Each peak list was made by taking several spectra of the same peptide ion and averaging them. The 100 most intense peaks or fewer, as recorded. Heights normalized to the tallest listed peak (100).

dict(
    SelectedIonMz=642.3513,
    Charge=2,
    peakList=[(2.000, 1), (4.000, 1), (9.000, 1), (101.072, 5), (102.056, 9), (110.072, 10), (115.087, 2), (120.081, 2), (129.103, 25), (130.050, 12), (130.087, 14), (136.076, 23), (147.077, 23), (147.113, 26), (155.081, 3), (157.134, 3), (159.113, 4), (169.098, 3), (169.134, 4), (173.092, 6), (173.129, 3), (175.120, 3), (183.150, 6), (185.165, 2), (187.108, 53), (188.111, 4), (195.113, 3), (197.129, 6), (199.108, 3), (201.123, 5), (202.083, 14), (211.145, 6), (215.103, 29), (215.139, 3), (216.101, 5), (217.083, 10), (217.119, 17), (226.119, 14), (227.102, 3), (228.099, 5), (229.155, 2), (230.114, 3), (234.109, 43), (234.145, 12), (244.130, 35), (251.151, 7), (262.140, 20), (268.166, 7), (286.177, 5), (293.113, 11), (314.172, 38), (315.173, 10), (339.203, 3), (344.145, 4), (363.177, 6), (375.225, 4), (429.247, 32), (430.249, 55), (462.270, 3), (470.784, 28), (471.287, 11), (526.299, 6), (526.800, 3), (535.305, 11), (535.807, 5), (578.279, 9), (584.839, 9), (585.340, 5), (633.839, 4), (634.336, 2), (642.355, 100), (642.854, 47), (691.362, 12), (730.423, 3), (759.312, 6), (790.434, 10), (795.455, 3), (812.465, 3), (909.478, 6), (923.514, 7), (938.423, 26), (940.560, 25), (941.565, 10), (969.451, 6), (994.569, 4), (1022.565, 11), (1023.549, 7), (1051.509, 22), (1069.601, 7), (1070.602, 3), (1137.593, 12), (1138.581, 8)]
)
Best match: DVEPIRQALDK
P(correct): 99%
Explained intensity: 50%; Protein match: Dual-action ribosomal maturation protein DarP (darP, P0A8X0); Residues: 93-103; Residues the ladder does not order: P4-I5, R6-A8
Ion assignments:
642.355  p++
187.108  a2
642.854  p++ 13C
244.130  y2-H2O
215.103  b2
470.784  y8++
147.113  y1
940.560  y8
129.103  y1-H2O
262.140  y2
130.087  y1-NH3
1137.593  b10
1022.565  b9
535.305  y9++
471.287  y8++ 13C
941.565  y8 13C
584.839  y10++
102.056  imm. E
1138.581  b10 13C
1069.601  y9
526.299  y9-H2O++
909.478  b8
585.340  y10++ 13C
101.072  imm. Q
535.807  y9++ 13C
633.839  p-NH3++
994.569  a9
344.145  b3
375.225  y3
188.111  a2 13C
526.800  y9-H2O++ 13C
1070.602  y9 13C
462.270  y8-NH3++
730.423  y6
634.336  p-NH3++ 13C

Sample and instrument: Sample source (organism): Escherichia coli. Dissociation method: HCD.